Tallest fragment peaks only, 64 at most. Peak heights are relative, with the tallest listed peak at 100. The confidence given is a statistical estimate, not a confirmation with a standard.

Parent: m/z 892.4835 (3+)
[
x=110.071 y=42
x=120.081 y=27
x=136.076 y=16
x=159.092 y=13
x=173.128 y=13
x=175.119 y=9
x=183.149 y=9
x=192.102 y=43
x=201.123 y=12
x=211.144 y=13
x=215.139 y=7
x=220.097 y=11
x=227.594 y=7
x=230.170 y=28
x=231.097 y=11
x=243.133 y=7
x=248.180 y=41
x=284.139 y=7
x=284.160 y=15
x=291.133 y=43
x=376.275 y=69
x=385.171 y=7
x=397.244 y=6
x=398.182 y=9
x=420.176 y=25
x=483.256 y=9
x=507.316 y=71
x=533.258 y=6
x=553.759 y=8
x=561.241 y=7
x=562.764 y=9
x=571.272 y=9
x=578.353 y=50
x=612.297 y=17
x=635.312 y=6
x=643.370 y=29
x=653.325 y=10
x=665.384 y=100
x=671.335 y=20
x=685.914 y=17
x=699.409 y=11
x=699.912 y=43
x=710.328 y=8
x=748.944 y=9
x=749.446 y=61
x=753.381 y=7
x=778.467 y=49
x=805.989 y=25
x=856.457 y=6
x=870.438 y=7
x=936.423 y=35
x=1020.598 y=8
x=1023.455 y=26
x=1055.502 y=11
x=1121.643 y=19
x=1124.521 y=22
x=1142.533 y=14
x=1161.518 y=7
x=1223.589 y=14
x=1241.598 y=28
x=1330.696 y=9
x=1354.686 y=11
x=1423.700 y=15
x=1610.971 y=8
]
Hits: {"LGPSQSTPTGESVISITELISAMK[+229.1629]": 0.99}
Modifications: a TMT 6/10/11-plex tag on K24
Precursor error: -0.6 ppm
Share of listed intensity explained: 43%
Backbone bonds with an ion: 13 of 23
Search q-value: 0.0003
Protein match: Mitochondrial proton/calcium exchanger protein (Letm1, Q9Z2I0)
Protein positions: 634-657
Species: Mus musculus
Measured neutral mass: 2674.429 Da
Stretches of unproven order: L1-Q5, S6-T7, P8-E11, S15-I16, E18-L19
Ion assignments: 665.384 (y4), 507.316 (y2), 376.275 (y1), 578.353 (y3), 778.467 (y5), 230.170 (intact tag), 1241.598 (b13), 1124.521 (b12-H2O), 671.335 (b7), 1121.643 (y8), 1423.700 (b15-H2O), 1142.533 (b12), 1223.589 (b13-H2O), 1055.502 (b11), 1354.686 (b14), 653.325 (b7-H2O), 483.256 (b5), 571.272 (PTGESV internal), 1020.598 (y7), 385.171 (PTGE internal)

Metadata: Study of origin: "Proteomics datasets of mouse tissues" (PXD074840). Sample from Mus musculus. Sample details: strain: C57BL/6N; sex: male and female mixed in TMT set. Digestion protease: trypsin. Which instrument and fragmentation? Orbitrap Exploris 240 and HCD.